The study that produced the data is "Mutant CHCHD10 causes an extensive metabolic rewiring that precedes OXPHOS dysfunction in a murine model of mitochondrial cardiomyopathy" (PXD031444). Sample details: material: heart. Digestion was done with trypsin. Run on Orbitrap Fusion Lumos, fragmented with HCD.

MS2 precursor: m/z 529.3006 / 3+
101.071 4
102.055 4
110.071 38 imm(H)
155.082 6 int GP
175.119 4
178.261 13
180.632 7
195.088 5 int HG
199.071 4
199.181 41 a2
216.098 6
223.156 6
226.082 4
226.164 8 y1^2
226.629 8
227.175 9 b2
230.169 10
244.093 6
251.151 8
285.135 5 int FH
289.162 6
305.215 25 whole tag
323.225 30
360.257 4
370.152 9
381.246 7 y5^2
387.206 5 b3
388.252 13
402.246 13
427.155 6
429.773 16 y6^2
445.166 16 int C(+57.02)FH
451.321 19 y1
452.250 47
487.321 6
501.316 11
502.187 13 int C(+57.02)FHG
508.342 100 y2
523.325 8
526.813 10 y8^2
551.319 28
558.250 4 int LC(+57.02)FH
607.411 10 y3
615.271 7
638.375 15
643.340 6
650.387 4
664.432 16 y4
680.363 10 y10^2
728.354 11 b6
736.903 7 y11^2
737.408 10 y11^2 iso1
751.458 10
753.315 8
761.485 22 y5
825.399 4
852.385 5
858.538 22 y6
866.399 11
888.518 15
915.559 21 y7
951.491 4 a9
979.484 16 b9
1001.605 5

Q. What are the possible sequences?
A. {"ILC(+57.02)FHGPPGVGK(+304.21)": 0.99}

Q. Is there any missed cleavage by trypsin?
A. No missed sites.